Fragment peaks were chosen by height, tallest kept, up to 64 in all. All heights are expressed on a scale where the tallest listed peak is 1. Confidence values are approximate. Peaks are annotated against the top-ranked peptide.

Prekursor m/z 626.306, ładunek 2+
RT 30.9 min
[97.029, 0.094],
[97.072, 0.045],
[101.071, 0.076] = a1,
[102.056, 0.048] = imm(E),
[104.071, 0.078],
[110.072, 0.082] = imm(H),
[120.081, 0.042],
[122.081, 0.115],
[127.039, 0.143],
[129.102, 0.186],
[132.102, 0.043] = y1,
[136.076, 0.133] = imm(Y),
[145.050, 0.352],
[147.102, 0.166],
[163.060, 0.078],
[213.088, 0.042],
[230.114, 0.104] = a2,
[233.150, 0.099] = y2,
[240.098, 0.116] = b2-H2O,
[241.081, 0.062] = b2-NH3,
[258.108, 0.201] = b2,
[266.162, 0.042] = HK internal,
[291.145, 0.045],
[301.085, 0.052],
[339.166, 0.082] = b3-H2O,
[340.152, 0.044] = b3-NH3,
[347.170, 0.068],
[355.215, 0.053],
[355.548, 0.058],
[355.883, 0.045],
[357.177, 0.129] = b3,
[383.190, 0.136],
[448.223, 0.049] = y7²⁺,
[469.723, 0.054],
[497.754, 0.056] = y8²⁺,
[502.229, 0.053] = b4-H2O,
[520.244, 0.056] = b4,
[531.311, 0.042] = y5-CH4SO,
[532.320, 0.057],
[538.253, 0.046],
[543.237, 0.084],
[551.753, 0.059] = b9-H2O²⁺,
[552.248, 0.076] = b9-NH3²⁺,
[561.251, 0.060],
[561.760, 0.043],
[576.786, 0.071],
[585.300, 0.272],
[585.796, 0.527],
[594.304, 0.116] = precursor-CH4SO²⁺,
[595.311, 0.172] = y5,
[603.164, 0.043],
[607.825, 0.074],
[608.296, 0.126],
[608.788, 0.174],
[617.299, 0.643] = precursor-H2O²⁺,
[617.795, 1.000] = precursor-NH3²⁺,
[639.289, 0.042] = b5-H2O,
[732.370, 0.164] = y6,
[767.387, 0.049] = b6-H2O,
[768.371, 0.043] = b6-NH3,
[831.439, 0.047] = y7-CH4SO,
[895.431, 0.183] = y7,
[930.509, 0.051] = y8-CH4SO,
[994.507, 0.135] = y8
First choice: QEVYHKSM[Oxidation]TL
Reliability: confident
Mods: oxidation on M8
Elemental formula: C54H86N14O18S
Monoisotopic mass: 1250.5965 Da
Backbone bonds with an ion: 6 of 9
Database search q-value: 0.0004
Protein: Proteasome subunit alpha type-5 (PSMA5, P28066)
Position in protein: 182-191
Organism: Homo sapiens

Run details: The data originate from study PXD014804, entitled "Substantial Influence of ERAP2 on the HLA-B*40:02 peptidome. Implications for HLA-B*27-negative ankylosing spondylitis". Derived from Homo sapiens. These are peptides measured without any protease digest. For these measurements the instrument was Q Exactive and fragmentation was done by HCD.